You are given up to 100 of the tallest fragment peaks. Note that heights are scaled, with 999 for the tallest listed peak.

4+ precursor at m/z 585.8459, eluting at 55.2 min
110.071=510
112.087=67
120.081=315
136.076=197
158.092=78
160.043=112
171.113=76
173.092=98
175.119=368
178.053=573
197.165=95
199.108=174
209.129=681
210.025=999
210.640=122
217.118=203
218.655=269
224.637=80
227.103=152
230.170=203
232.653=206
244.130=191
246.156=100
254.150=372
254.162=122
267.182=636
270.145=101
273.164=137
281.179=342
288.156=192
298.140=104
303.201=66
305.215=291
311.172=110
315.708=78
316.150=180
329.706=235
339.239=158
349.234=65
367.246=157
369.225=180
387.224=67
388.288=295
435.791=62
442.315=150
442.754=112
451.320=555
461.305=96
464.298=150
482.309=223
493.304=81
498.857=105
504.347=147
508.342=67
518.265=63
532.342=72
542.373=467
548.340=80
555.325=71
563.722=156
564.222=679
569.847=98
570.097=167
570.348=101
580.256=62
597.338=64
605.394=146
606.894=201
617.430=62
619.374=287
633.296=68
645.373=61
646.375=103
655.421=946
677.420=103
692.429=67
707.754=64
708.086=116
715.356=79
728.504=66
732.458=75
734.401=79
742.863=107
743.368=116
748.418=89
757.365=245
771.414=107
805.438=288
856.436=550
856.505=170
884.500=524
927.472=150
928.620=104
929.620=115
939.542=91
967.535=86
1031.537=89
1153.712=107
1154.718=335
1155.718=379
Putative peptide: LPRPPPPEM(+15.99)PESLK(+304.21)K(+304.21), very strong
Mods: oxidation on M9, a TMTpro tag on K14 and a TMTpro tag on K15
Chemical formula: C94[13C]14H180N22[15N]4O28S
Bonds covered: 11 of 14
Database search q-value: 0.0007
Neutral mass: 2339.354 Da
Order taken from the database: L1-R3, P7-E8
Explained peaks:
mz,ion
112.087,imm R-NH3
175.119,b3-H2O^2
232.653,b4^2
281.179,b5^2
305.215,cleaved tag
329.706,b6^2
349.234,b3-H2O
367.246,b3
369.225,b7-H2O^2
442.315,y2^2
442.754,b8^2
451.320,y1
464.298,b4
498.857,y3^2
518.265,internal PPPPE
542.373,y4^2
569.847,prec-CH4SO^4
570.097,prec-CH4SO^4 isotope
570.348,prec-CH4SO^4 2nd isotope
606.894,y5^2
655.421,y6^2
856.505,a8
884.500,b8
967.535,b9-CH4SO
1031.537,b9

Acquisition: Organisms in this study: Acyrthosiphon pisum and Mus musculus. Conditions of this sample: material: tissue membrane protein fraction (pooled TMT mix of six tissues); tmt channels: kidney, heart, brain, liver, brown adipose tissue, white adipose tissue (2 replicates each), tissue mixture; extract: SDC-ACE enriched de-palmitoylated peptides; method: TMTpro labelling, high pH RP fractionation, Orbitrap Exploris 480, HCD; fraction: high pH fraction 04. The proteins were cleaved with trypsin. Acquired with HCD fragmentation.